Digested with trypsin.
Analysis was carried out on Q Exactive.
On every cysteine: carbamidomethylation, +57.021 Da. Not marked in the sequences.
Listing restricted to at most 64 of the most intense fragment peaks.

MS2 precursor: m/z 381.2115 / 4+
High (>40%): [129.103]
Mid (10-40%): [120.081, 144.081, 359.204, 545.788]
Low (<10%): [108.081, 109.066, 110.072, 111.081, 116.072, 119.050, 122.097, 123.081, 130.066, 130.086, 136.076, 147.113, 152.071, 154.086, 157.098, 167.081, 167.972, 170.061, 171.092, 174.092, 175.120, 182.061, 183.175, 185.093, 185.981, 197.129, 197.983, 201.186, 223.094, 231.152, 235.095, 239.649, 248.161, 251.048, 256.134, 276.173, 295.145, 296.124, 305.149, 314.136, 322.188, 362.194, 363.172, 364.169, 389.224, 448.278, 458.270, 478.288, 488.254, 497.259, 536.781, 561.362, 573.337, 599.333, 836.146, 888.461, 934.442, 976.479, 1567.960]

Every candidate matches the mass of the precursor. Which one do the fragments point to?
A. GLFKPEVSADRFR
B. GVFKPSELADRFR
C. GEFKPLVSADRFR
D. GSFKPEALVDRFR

Answer: B, GVFKPSELADRFR.

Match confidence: 0.99
Matched peaks: 129.103: a2 | 545.788: y9^2+ | 120.081: immonium F | 175.120: y1 | 157.098: b2 | 497.259: y8^2+ | 322.188: y2 | 239.649: y3^2+ | 296.124: PSE-18 internal | 185.093: PS internal | 478.288: y3 | 167.081: PS-18 internal | 976.479: y8-17 | 389.224: y6^2+ | 536.781: y9-18^2+ | 276.173: a3 | 314.136: PSE internal | 488.254: y8-18^2+